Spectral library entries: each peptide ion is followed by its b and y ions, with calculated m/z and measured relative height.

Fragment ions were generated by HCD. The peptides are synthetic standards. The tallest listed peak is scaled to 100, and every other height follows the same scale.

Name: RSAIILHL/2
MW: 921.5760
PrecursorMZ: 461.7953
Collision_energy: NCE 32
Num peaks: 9
132.102 3 y1
244.140 1 b2
269.161 35 y2
382.245 6 y3
396.248 11 b7++
428.262 11 b4
541.346 36 b5
654.430 100 b6
791.489 2 b7

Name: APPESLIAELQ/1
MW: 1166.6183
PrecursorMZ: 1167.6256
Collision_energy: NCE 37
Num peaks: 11
147.076 25 y1
169.097 73 b2
260.160 24 y2
266.150 19 b3
395.193 35 b4
482.225 32 b5
595.309 100 b6
708.393 85 b7
779.430 18 b8
908.472 13 b9
1096.589 5 y10

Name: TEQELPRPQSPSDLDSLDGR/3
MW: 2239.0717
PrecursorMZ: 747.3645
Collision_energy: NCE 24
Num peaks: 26
231.098 21 b2
232.140 6 y2
347.167 1 y3
359.156 9 b3
488.199 12 b4
537.757 7 y10++
547.283 5 y5
581.273 3 y11++
583.794 1 b10++
601.283 10 b5
662.310 7 y6
693.828 4 y13++
733.350 2 b13++
771.879 2 y14++
775.394 3 y7
820.405 100 y15++
854.437 3 b7
876.947 24 y16++
890.421 2 y8
941.469 33 y17++
977.453 2 y9
1005.498 43 y18++
1074.506 3 y10
1079.548 1 b9
1161.538 1 y11
1166.580 3 b10

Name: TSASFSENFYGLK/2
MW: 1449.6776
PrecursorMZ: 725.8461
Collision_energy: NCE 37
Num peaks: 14
147.113 45 y1
189.087 88 b2
260.124 18 b3
260.197 20 y2
317.218 92 y3
347.156 14 b4
480.282 100 y4
627.350 39 y5
741.393 37 y6
870.436 25 y7
957.468 75 y8
1104.536 24 y9
1191.568 24 y10
1262.605 8 y11

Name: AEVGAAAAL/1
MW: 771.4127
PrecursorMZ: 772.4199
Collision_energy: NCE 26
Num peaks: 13
201.087 8 b2
203.139 6 y2
274.176 3 y3
300.155 9 b3
345.213 6 y4
357.177 11 b4
416.250 4 y5
428.214 39 b5
473.272 8 y6
499.251 77 b6
570.288 100 b7
572.340 13 y7
641.325 54 b8

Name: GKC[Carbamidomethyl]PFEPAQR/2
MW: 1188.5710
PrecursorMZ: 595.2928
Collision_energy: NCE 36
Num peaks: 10
175.119 6 y1
186.124 24 b2
346.154 26 b3
422.719 7 y7++
471.267 46 y4
502.735 6 y8++
600.310 11 y5
747.378 14 y6
844.431 100 y7
1004.462 19 y8